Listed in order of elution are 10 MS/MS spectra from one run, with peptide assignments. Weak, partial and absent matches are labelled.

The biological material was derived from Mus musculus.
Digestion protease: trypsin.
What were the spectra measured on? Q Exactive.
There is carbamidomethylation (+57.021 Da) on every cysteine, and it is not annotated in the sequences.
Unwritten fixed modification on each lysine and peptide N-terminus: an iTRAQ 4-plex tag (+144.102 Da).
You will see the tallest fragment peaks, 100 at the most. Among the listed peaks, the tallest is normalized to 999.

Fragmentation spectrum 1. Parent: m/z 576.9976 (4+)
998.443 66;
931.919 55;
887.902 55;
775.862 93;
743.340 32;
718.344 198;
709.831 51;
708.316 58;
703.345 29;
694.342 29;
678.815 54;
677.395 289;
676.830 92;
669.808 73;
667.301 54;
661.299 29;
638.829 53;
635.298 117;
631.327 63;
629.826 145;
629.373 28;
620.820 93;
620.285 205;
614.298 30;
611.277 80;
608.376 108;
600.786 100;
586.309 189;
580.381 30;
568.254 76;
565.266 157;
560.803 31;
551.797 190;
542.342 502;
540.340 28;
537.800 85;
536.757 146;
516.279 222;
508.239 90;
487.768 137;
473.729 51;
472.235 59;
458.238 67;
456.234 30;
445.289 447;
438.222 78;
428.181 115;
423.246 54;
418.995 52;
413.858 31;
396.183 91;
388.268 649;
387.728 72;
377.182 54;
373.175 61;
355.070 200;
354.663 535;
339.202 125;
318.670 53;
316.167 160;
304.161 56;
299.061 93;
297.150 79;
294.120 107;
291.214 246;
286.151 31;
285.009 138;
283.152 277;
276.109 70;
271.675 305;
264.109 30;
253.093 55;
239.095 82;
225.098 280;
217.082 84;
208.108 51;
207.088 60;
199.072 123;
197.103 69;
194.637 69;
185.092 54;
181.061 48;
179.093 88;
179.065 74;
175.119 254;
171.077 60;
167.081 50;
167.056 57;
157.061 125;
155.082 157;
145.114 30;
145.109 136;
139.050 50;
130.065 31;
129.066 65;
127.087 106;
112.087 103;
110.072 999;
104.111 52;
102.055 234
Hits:
1. HSSHDM[Oxidation]LSHS[Phospho]WEGNRER (good)
2. HSSHDM[Oxidation]LS[Phospho]HSWEGNRER (speculative)
PTMs: oxidation on M6 and phosphorylation on S10 | Molecular formula: C88[13C]3H138N32[15N]O34PS | Theoretical neutral mass: 2303.9613 Da | Bonds covered: 8 of 16 | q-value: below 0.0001 | Taxon: Mus musculus
Labelled peaks (top candidate):
102.06  immonium E
110.07  immonium H
112.09  immonium R-NH3
145.11  tag ion
175.12  y1
286.15  y2-H2O
297.15  b4^2
304.16  y2
316.17  y5^2
354.66  b5^2
428.18  b6^2
438.22  b3-H2O
456.23  b3
473.73  y7^2
508.24  y8-H3PO4^2
614.30  y5-NH3
620.29  y10-H3PO4^2
631.33  y5
676.83  y11-H3PO4^2
708.32  b5
743.34  y6-NH3

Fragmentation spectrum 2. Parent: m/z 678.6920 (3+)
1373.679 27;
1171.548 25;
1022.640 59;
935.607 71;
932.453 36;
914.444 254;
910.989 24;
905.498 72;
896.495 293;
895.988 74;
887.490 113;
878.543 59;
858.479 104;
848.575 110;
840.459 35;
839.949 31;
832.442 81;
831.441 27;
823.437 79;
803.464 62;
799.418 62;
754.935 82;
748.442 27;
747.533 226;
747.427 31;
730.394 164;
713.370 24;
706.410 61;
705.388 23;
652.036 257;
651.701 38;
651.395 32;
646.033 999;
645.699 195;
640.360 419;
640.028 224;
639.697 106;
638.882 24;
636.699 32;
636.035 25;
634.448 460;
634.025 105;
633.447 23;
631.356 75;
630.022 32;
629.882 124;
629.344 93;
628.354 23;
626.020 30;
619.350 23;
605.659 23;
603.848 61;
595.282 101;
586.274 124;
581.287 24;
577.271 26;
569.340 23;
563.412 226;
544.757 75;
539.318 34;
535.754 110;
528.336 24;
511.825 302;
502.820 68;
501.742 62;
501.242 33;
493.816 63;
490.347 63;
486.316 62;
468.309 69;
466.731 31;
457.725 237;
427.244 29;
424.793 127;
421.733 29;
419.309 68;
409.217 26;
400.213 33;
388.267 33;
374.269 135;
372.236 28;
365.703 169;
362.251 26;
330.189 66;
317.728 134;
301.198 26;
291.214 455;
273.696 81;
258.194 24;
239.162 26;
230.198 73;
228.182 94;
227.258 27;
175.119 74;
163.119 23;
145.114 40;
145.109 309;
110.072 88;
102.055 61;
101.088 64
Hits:
1. LNRSDS[Phospho]DSSTLAKK (good)
PTMs: phosphorylation on S6 | Molecular formula: C73[13C]9H145N23[15N]3O31P | Theoretical neutral mass: 2033.0520 Da | Bonds covered: 12 of 13 | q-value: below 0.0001 | Taxon: Mus musculus
Labelled peaks:
145.11  tag ion
230.20  a1
258.19  b1
273.70  y2-NH3^2
291.21  y1
317.73  y3^2
365.70  b5^2
372.24  b2
374.27  y4^2
400.21  b6-H3PO4^2
424.79  y5^2
457.73  b7-H3PO4^2
468.31  y6^2
501.24  b8-H3PO4^2
502.82  y7-H2O^2
511.83  y7^2
528.34  b3
544.76  b9-H3PO4^2
563.41  y2
569.34  y8^2
595.28  b10-H3PO4^2
603.85  y9-H3PO4^2
634.45  y3
646.03  precursor-H3PO4^3
713.37  b5-NH3
730.39  b5
747.53  y4
799.42  b6-H3PO4
823.44  b13-H3PO4^2
839.95  y13-H3PO4^2
848.58  y5
914.44  b7-H3PO4
935.61  y6
1022.64  y7
1373.68  b12-H3PO4

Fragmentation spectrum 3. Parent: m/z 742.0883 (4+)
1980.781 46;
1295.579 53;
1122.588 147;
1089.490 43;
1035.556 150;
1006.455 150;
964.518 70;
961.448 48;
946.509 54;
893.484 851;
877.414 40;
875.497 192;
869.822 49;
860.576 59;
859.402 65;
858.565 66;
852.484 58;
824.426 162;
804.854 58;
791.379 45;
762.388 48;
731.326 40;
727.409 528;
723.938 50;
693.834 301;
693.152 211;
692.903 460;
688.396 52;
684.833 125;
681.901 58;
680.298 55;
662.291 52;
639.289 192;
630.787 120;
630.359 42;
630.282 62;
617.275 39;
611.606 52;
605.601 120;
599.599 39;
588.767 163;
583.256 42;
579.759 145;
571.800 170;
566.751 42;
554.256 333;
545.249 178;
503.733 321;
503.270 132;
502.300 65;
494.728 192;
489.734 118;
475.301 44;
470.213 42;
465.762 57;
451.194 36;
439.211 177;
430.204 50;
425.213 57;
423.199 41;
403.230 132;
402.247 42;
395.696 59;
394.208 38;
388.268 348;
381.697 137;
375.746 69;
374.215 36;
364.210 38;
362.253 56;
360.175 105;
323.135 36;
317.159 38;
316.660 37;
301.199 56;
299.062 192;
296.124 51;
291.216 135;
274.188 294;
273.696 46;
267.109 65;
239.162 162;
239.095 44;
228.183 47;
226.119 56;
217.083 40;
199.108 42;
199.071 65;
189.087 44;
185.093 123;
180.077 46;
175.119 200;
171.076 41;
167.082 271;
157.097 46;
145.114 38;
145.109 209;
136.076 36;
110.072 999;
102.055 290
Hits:
1. SRDESASETSTPSEHSAAPS[Phospho]PQVEVR (firm)
PTMs: phosphorylation on S20 | Molecular formula: C114[13C]3H190N36[15N]O51P | Theoretical neutral mass: 2964.3220 Da | Bonds covered: 16 of 25 | Taxon: Mus musculus
Labelled peaks:
102.06  immonium E
110.07  immonium H
145.11  tag ion
157.10  int(PS-CO)
167.08  int(PS-H2O)
171.08  int(TS-H2O)
175.12  y1
185.09  int(PS)
189.09  int(TS)
199.07  int(ES-H2O)
199.11  int(TP)
217.08  int(ES)
226.12  int(PQ)
267.11  int(EH)
274.19  y2
316.66  b4^2
360.18  b5^2
364.21  y6^2
395.70  b6^2
403.23  y3
430.20  b7-H2O^2
439.21  b7^2
451.19  int(PSEH)
494.73  b8-H2O^2
502.30  y4
503.27  b3
503.73  b8^2
545.25  b9-H2O^2
554.26  b9^2
588.77  b10-H2O^2
611.61  b16^3
630.36  y5
639.29  b11-H2O^2
727.41  y6
804.85  b14^2
859.40  b7-H2O
877.41  b7
893.48  y8-H3PO4
964.52  y9-H3PO4
1006.46  b8
1035.56  y10-H3PO4
1089.49  b9-H2O
1122.59  y11-H3PO4
1295.58  b11

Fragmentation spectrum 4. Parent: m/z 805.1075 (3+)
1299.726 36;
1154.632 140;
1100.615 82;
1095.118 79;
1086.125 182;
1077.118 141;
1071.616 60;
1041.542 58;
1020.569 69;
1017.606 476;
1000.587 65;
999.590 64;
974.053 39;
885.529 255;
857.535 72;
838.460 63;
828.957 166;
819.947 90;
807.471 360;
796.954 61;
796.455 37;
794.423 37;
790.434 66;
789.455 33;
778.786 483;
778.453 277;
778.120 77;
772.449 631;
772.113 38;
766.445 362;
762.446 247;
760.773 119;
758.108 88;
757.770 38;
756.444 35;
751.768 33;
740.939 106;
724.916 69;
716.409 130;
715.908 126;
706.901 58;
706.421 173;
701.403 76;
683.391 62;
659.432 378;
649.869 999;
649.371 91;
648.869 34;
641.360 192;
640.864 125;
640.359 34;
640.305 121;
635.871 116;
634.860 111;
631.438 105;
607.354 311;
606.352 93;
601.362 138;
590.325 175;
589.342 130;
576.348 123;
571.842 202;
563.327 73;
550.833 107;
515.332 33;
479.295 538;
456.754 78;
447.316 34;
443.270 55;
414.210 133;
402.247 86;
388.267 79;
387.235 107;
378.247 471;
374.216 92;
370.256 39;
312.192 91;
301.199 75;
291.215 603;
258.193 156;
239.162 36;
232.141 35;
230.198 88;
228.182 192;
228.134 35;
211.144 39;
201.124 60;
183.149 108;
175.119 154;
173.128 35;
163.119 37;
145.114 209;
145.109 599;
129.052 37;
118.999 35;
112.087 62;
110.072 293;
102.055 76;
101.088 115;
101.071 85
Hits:
1. LEKPETRSS[Phospho]PITVQTSK (fair)
2. LEKPETRS[Phospho]SPITVQTSK (speculative)
Taxon: Mus musculus
Labelled peaks (top candidate):
101.07  immonium Q
102.06  immonium E
112.09  immonium R-NH3
145.11  tag ion
173.13  int(TV-CO)
183.15  int(PI-CO)
201.12  int(TV)
211.14  int(PI)
228.13  int(VQ)
230.20  a1
258.19  b1
291.22  y1
312.19  int(PIT)
370.26  int(KP)
378.25  y2
387.24  b2
402.25  int(EK)
443.27  b5^2
479.30  y3
563.33  b7-NH3^2
571.84  b7^2
589.34  y4-H2O
590.33  y4-NH3
606.35  b8-H2O^2
607.35  y4
631.44  a3
649.87  b9-H3PO4^2
659.43  b3
706.42  y5
715.91  y12-H3PO4^2
716.41  y12-H3PO4^2+i
772.45  precursor-H3PO4^3
789.46  y6-H2O
807.47  y6
828.96  y14-H3PO4^2
857.54  a5
885.53  b5
999.59  y8-H2O
1000.59  y8-NH3
1017.61  y8

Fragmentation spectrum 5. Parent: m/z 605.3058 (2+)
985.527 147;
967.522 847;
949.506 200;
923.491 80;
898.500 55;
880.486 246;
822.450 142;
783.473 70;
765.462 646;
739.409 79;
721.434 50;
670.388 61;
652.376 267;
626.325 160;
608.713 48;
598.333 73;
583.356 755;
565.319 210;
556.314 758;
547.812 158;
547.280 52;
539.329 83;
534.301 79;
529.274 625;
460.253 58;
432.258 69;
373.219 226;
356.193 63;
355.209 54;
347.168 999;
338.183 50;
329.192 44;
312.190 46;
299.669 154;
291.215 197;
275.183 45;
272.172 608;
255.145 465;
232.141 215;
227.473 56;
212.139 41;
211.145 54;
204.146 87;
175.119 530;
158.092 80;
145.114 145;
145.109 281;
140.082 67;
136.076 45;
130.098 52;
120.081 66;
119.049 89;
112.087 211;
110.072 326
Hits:
1. SDIS[Phospho]PLTPR (firm)
PTMs: phosphorylation on S4 | Molecular formula: C46[13C]3H85N13[15N]O19P | Theoretical neutral mass: 1208.5924 Da | Bonds covered: 7 of 8 | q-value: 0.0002 | Taxon: Mus musculus
Labelled peaks:
112.09  immonium R-NH3
145.11  tag ion
158.09  y1-NH3
175.12  y1
204.15  a1
211.15  int(PL)
232.14  b1
255.15  y2-NH3
272.17  y2
312.19  int(PLT)
347.17  b2
355.21  y3-H2O
356.19  y3-NH3
373.22  y3
432.26  a3
460.25  b3
529.27  b4-H3PO4
556.31  precursor-H3PO4^2
583.36  y5
626.33  b5-H3PO4
652.38  y6-H3PO4
739.41  b6-H3PO4
765.46  y7-H3PO4
880.49  y8-H3PO4

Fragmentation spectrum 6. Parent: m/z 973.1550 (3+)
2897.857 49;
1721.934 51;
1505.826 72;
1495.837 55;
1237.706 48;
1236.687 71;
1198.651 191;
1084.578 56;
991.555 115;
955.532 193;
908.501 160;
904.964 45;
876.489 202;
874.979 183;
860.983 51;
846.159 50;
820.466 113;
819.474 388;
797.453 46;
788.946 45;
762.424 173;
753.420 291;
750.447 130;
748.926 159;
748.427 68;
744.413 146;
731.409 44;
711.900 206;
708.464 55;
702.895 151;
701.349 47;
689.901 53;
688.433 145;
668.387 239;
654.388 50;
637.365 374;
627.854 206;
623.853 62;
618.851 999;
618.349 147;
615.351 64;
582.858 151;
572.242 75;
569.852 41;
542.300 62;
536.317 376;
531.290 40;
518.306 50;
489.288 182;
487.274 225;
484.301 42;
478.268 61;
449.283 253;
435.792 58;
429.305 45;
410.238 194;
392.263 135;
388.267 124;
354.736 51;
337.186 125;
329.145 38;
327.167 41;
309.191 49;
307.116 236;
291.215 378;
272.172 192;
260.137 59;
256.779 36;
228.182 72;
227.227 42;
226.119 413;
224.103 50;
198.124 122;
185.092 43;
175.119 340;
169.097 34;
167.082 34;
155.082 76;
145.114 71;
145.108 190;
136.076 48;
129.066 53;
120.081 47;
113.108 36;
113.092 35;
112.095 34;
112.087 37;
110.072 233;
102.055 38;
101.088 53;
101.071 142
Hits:
1. DKRPLS[Phospho]GPDVSTPQPGS[Phospho]LTSGTK (firm)
PTMs: phosphorylation on S6 and phosphorylation on S17 | Molecular formula: C110[13C]9H203N32[15N]3O45P2 | Theoretical neutral mass: 2916.4361 Da | Bonds covered: 8 of 22 | Taxon: Mus musculus
Labelled peaks:
101.07  immonium Q
112.09  immonium R-NH3
145.11  tag ion
155.08  int(GP)
198.12  int(PQ-CO)
226.12  int(PQ)
260.14  b1
291.22  y1
327.17  int(TPQ)
392.26  y2
410.24  y7-H3PO4^2
429.31  int(KR)
449.28  y3
484.30  b6-H3PO4^2
487.27  y9-H3PO4^2
518.31  y4-H2O
536.32  y4
618.85  b9-H3PO4^2
637.37  y5
668.39  b10-H3PO4^2
688.43  b3
711.90  b11-H3PO4^2
750.45  y6
762.42  b12-H3PO4^2
819.47  y7-H3PO4
874.98  b14-H3PO4^2
876.49  y8-H3PO4
1198.65  y11-H3PO4
1236.69  b9-H3PO4

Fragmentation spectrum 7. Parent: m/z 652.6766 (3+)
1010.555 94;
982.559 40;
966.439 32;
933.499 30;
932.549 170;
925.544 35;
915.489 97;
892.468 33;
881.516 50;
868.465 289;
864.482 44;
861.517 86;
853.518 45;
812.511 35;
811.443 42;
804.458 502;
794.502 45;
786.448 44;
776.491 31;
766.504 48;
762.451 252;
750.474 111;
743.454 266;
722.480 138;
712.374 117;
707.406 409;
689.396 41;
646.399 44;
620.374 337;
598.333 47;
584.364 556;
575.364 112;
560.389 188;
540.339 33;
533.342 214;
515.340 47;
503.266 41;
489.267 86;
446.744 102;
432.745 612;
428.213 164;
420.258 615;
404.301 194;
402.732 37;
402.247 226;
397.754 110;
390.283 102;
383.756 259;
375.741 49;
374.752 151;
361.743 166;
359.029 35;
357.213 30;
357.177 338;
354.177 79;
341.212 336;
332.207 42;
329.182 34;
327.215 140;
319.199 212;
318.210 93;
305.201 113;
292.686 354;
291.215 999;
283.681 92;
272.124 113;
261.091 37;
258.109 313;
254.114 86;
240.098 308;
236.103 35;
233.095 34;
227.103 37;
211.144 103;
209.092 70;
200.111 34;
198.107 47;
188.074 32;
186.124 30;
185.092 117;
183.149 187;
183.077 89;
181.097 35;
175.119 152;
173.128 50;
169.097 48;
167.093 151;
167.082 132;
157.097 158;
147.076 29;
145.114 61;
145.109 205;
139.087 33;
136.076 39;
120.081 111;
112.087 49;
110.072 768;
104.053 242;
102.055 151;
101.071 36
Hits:
1. RITS[Phospho]PLMEPSSIEK (firm)
PTMs: phosphorylation on S4 | Molecular formula: C76[13C]6H143N20[15N]2O28PS | Theoretical neutral mass: 1955.0043 Da | Bonds covered: 9 of 13 | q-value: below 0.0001 | Taxon: Mus musculus
Labelled peaks:
102.06  immonium E
104.05  immonium M
112.09  immonium R-NH3
145.11  tag ion
254.11  int(PSS-H2O)
272.12  int(PSS)
291.22  y1
292.69  b4-H3PO4^2
341.21  b5-H3PO4^2
397.75  b6-H3PO4^2
402.25  y2-H2O
402.73  y6^2
420.26  y2
446.74  b6^2
515.34  b3
533.34  y3
584.36  b4-H3PO4
620.37  y4
689.40  y5-H2O
707.41  y5
786.45  y6-H2O
794.50  b6-H3PO4
804.46  y6
915.49  y7-H2O
925.54  b7-H3PO4
933.50  y7

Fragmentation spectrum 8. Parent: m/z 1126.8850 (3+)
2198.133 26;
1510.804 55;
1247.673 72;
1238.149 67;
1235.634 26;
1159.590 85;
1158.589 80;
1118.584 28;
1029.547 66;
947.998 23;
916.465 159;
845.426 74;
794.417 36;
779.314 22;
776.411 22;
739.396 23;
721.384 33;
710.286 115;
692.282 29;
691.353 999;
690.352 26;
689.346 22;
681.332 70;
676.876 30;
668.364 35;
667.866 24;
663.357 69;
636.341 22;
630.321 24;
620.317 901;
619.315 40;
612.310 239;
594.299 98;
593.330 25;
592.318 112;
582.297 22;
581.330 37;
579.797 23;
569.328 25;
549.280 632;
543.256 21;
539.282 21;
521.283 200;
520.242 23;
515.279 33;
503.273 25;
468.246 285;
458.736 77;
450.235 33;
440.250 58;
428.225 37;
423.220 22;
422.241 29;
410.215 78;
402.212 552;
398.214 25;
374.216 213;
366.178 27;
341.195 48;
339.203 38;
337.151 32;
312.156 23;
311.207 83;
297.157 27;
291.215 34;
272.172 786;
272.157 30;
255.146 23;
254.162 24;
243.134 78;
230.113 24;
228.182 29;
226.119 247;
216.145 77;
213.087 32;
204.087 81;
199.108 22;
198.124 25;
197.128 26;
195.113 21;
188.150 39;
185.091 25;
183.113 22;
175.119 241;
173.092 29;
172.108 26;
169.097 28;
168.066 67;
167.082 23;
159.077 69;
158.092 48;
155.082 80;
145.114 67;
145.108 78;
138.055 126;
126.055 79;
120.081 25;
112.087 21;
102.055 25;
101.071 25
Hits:
1. AGEFAAPGALELSAATASASQAKLS[Phospho]PSSS[Phospho]PR (good)
PTMs: phosphorylation on S25 and phosphorylation on S29 | Molecular formula: C133[13C]6H230N38[15N]2O53P2 | Theoretical neutral mass: 3377.6149 Da | Bonds covered: 12 of 30 | Taxon: Mus musculus
Labelled peaks:
101.07  immonium Q
102.06  immonium E
112.09  immonium R-NH3
120.08  immonium F
145.11  tag ion
155.08  int(PG)
158.09  y1-NH3
159.08  int(SA)
167.08  int(PS-H2O)
169.10  int(AP)
173.09  int(AT)
175.12  y1
185.09  int(PS)
188.15  a1
216.15  b1
226.12  int(APG)
230.11  int(SAA)
243.13  int(LE)
254.16  y2-H2O
255.15  y2-NH3
272.17  y2
297.16  int(AAPG)
339.20  int(PGAL)
341.20  y3-H3PO4
374.22  a3
402.21  b3
428.23  y4-H3PO4
468.25  int(PGALE)
521.28  a4
549.28  b4
581.33  int(PGALEL)
592.32  a5
612.31  y6-H3PO4
620.32  b5
663.36  a6
691.35  b6
692.28  y6-H2O
710.29  y6
779.31  y7-H3PO4
845.43  b8
916.47  b9
1029.55  b10
1158.59  b11
1159.59  b11+i
1235.63  y10-H3PO4

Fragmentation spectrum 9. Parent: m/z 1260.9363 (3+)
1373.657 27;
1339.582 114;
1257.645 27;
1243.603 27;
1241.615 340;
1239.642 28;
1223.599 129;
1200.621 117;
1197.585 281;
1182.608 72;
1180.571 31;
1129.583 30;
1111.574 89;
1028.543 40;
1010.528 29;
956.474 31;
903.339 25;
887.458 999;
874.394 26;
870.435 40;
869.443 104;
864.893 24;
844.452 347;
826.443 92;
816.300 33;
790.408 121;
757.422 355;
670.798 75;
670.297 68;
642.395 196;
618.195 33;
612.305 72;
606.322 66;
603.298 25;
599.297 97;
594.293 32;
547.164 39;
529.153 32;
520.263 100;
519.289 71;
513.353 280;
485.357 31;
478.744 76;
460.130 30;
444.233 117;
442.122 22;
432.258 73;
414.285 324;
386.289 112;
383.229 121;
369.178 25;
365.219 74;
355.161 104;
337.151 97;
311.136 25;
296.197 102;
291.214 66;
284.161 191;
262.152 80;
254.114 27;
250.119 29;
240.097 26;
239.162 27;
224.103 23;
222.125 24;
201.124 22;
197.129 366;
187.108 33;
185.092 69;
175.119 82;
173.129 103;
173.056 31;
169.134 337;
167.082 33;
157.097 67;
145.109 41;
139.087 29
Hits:
1. VGLVEDSPSTAGDGDDSPVVSLTVPSTS[Phospho]PPSSSGLSR (good)
2. VGLVEDSPSTAGDGDDSPVVSLTVPS[Phospho]TSPPSSSGLSR (speculative)
PTMs: phosphorylation on S28 | Molecular formula: C152[13C]3H255N41[15N]O65P | Theoretical neutral mass: 3779.7748 Da | Bonds covered: 17 of 36 | Taxon: Mus musculus
Labelled peaks (top candidate):
145.11  tag ion
157.10  int(SP-CO)
167.08  int(SP-H2O)
169.13  int(PV-CO)
173.06  int(GD)
173.13  int(SL-CO)
175.12  y1
185.09  int(SP)
187.11  int(VS)
197.13  int(PV)
201.12  int(SL)
262.15  y2
284.16  int(SPV)
296.20  int(PVV)
369.18  int(PPSS)
383.23  int(SPVV)
386.29  a3
414.29  b3
432.26  y4
444.23  y9^2
478.74  y10-H3PO4^2
485.36  a4
513.35  b4
519.29  y5
606.32  y6
642.40  b5
670.30  y13^2
670.80  y13^2+i
757.42  b6
790.41  y8
826.44  b7-H2O
844.45  b7
869.44  y9-H2O
870.44  y9-NH3
887.46  y9
956.47  y10-H3PO4
1010.53  b9-H2O
1028.54  b9
1111.57  b10-H2O
1129.58  b10
1182.61  b11-H2O
1200.62  b11
1239.64  b12-H2O
1241.62  y13-H3PO4
1257.65  b12
1339.58  y13

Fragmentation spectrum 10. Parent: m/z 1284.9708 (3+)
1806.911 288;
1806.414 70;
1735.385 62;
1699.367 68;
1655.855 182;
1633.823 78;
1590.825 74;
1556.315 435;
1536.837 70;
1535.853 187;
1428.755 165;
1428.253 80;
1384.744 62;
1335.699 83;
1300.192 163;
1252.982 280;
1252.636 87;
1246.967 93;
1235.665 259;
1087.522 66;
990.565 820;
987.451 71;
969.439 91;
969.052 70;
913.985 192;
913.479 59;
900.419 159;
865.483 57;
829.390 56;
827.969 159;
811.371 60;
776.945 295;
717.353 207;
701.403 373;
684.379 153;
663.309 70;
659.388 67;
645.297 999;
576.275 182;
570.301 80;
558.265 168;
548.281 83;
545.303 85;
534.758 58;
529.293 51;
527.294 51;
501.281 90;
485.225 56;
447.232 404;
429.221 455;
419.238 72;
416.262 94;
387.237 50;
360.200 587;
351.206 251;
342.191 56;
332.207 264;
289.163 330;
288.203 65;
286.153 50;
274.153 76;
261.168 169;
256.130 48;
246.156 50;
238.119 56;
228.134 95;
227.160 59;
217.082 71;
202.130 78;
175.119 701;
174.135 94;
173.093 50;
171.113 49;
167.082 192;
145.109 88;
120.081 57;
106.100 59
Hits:
1. GSASESPS[Phospho]ASVAEATTTDVQVTPTALLQLDREQIR (tentative)
2. GSASES[Phospho]PSASVAEATTTDVQVTPTALLQLDREQIR (speculative)
3. GSASESPSAS[Phospho]VAEATTTDVQVTPTALLQLDREQIR (speculative)
Taxon: Mus musculus
Labelled peaks (top candidate):
145.11  tag ion
171.11  int(VA)
173.09  int(AT)
174.14  a1
175.12  y1
202.13  b1
217.08  int(SE)
228.13  int(VQ)
261.17  a2
286.15  int(RE)
288.20  y2
289.16  b2
332.21  a3
342.19  b3-H2O
351.21  y5^2
360.20  b3
416.26  y3
419.24  a4
429.22  b4-H2O
447.23  b4
527.29  y4-H2O
529.29  y8^2
545.30  y4
548.28  a5
558.27  b5-H2O
576.28  b5
645.30  b6-H2O
663.31  b6
684.38  y5-NH3
701.40  y5
776.95  y13^2
900.42  b9-H3PO4
987.45  b10-H3PO4
990.57  y17^2
1384.74  y25^2
1428.25  y26^2
1428.76  y26^2+i
1535.85  y13-NH3